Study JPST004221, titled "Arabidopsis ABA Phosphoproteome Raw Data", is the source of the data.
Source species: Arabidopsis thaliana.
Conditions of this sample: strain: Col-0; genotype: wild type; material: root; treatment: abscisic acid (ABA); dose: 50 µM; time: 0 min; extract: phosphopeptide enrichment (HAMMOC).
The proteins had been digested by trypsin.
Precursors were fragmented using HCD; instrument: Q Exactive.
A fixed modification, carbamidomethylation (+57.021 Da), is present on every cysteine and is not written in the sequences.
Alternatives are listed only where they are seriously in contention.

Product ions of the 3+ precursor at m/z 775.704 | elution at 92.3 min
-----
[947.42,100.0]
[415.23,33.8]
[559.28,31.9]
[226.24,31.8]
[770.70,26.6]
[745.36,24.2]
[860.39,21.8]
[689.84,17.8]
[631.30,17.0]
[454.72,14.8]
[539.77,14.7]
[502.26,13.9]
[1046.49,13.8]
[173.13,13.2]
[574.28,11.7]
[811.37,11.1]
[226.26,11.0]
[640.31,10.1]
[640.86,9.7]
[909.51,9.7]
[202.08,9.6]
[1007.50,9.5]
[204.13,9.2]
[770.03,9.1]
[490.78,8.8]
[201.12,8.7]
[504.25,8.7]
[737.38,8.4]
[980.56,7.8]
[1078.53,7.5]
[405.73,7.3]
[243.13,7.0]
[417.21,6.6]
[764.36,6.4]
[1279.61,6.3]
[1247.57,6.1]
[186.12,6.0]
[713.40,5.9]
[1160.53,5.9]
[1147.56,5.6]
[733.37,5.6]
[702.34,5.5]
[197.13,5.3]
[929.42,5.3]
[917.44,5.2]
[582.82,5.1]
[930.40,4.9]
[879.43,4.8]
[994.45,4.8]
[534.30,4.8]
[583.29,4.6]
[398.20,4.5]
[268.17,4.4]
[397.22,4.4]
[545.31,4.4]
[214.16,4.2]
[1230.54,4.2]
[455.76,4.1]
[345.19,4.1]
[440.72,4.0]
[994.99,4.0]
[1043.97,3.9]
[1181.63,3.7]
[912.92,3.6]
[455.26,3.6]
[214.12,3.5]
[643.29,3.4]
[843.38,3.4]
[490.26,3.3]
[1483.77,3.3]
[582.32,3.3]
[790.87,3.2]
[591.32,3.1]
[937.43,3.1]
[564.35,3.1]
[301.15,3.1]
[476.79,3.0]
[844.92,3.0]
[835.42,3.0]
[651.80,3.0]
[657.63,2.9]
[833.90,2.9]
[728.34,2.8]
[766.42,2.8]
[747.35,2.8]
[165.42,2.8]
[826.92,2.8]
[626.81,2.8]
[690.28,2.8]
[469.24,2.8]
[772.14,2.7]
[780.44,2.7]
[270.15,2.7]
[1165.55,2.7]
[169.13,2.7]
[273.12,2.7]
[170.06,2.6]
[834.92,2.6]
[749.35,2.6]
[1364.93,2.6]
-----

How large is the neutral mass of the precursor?
The m/z less the proton mass (1.00728), all multiplied by 3, is 2324.090 Da.

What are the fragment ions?
204.13 is y_2 +GK, 415.23 is y_4 +PN, 502.26 is y_5 +S, 559.28 is y_6 +G, 745.36 is y_7 +W, 860.39 is y_8 +D, 947.42 is y_9 +S, 1046.49 is y_10 +V, 1160.53 is y_11 +N, 1247.57 is y_12 +S, 201.12 is b_2 +SL, 643.29 is b_5 +S[+79.9663]FK, 811.37 is b_7 +PA, 454.72 is b_8(2+) +P, 1007.50 is b_9 +V, 504.25 is b_9(2+), 1078.53 is b_10 +A, 539.77 is b_10(2+), 1165.55 is b_11 +S, 583.29 is b_11(2+), 1279.61 is b_12 +N, 640.31 is b_12(2+), 689.84 is b_13(2+) +V, 790.87 is b_15(2+) +SD, 186.12 is y_2-18, 301.15 is y_3-17, 397.22 is y_4-18, 398.20 is y_4-17, 728.34 is y_7-17, 929.42 is y_9-18, 930.40 is y_9-17, 1230.54 is y_12-17, 749.35 is y_15-17(2+), 270.15 is b_3-98, 417.21 is b_4-98, 545.31 is b_5-98, 713.40 is b_7-98, 405.73 is b_8-98(2+), 909.51 is b_9-98, 455.26 is b_9-98(2+), 980.56 is b_10-98, 490.78 is b_10-98(2+), 1147.56 is b_11-18, 534.30 is b_11-98(2+), 574.28 is b_11-18(2+), 1181.63 is b_12-98, 591.32 is b_12-98(2+), 631.30 is b_12-18(2+), 640.86 is b_13-98(2+), 834.92 is b_16-98(2+), 173.13 is a_2, 770.03 is p-17(3+), 169.13 is PV-28 internal, 197.13 is PV internal, 202.08 is SN internal, 214.12 is NV internal, 268.17 is APV internal, 273.12 is ASN internal, 469.24 is PVASN internal, 455.76 is b_9-98(2+) isotope, 835.42 is b_16-98(2+) isotope

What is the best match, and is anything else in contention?
SLS[+79.9663]FKPAPVASNVSDWGSPNGK
Confidence in the match: fairly high

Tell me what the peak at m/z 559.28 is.
Identity of m/z 559.28: y_6 - the last 6 residues (GSPNGK), charge 1+.

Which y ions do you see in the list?
y2, y4, y5, y6, y7, y8, y9, y10, y11 and y12.